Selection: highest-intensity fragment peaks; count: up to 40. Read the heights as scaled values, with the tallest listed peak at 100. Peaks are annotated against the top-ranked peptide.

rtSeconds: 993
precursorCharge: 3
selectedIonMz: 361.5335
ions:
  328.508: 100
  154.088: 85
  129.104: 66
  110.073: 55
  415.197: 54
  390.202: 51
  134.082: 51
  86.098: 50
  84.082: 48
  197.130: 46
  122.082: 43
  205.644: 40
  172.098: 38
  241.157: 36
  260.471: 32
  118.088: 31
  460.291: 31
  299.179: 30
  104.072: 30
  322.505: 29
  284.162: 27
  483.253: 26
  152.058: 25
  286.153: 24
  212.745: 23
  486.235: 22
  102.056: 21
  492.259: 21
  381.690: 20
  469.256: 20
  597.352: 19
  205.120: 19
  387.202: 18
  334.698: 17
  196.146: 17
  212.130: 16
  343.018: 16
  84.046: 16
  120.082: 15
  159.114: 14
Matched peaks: 84.05 [imm E-H2O] | 102.06 [imm E] | 110.07 [imm H] | 118.09 [y1] | 205.12 [y2] | 286.15 [b2] | 299.18 [y5++] | 334.70 [y6++] | 381.69 [b6-NH3++] | 387.20 [a3] | 390.20 [b6++] | 415.20 [b3] | 460.29 [y4] | 483.25 [b8++] | 486.24 [b4] | 597.35 [y5]
First choice: REEAHRVSV
Reliability: 0.99
Molecular formula: C44H75N17O15
Theoretical neutral mass: 1081.5629 Da
Error: +14.6 ppm
Intensity explained: 34%
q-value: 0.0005
Protein: Protein Jade-1 (JADE1, Q6IE81)
Protein positions: 407-415
Species: Homo sapiens
Observed mass: 1081.579 Da
Order taken from the database: R1-E2

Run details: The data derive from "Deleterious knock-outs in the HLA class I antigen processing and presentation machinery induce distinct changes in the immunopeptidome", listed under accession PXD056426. Biological source: Homo sapiens. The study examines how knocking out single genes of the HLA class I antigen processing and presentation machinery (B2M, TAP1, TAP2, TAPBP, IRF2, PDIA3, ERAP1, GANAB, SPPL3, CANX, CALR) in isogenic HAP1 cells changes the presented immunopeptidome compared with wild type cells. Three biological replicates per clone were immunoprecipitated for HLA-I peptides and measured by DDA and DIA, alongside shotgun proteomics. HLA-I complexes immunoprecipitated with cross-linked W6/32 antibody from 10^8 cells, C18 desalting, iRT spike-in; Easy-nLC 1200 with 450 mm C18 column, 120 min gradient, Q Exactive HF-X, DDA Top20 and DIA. Recorded for this sample: strain: HAP1; material: cultured cells; extract: HLA class I immunopeptides (W6/32 immunoprecipitation). Sample preparation did not include digestion with a protease. Fragmentation mode: HCD.